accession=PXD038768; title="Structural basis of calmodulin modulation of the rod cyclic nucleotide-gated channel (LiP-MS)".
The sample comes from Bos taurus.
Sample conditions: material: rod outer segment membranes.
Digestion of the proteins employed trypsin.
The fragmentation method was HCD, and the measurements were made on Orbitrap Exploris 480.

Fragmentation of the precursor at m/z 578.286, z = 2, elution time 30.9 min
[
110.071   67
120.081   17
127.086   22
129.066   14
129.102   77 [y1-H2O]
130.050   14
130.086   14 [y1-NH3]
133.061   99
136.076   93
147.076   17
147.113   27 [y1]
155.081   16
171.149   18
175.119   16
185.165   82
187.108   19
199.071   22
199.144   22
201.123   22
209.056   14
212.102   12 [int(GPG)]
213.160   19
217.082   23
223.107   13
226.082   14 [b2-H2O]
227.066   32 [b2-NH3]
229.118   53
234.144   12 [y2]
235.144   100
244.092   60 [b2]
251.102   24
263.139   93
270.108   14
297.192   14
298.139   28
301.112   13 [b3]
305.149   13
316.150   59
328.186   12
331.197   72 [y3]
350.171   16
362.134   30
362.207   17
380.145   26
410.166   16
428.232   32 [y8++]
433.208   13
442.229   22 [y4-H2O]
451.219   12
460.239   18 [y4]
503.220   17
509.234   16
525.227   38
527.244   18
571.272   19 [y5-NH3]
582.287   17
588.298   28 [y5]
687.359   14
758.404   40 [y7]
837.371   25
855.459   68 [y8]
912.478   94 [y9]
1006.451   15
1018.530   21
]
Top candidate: DQGPGIQEPSK (prob. 99%)
PTMs: none
Molecular formula: C48H78N14O19
Theoretical neutral mass: 1154.5568 Da
Bonds covered: 8 of 10
Measured neutral mass: 1154.557 Da
Residues the ladder does not order: D1-Q2, G5-I6